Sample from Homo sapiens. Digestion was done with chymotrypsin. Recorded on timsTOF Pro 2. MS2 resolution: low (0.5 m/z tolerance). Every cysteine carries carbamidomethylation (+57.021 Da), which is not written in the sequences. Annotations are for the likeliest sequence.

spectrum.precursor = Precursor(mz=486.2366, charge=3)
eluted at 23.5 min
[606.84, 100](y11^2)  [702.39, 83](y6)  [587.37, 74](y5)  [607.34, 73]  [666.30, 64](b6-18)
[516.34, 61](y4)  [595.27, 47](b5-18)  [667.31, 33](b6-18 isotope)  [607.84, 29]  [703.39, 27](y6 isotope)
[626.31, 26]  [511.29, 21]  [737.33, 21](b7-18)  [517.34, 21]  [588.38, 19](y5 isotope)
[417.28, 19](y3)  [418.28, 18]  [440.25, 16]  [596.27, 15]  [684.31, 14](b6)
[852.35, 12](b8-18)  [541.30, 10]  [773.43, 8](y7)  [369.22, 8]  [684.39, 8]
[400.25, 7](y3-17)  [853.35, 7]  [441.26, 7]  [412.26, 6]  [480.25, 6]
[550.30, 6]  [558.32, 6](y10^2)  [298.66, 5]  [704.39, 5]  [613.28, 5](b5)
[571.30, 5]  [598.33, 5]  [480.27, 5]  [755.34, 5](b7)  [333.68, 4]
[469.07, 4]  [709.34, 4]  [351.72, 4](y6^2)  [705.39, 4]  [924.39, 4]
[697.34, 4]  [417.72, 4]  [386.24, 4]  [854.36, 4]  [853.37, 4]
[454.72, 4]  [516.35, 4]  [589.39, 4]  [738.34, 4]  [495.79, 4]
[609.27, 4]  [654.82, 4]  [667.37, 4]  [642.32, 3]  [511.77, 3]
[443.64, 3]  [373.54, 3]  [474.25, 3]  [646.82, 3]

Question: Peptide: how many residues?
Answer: Number of residues: 13.

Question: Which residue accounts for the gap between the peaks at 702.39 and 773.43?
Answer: A difference of 71.04 is observed; it matches alanine (A), residue mass 71.04.

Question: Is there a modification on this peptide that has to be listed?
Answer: No, none to report.

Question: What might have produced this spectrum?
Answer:
1. EDPRDAADAVREL (confidence 99%)

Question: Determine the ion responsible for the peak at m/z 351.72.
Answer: For m/z 351.72, the assignment is y6^2: the last 6 residues (DAVREL), charge 2+.

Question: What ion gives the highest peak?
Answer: m/z 606.84 = y11^2; the last 11 residues (PRDAADAVREL), charge 2+.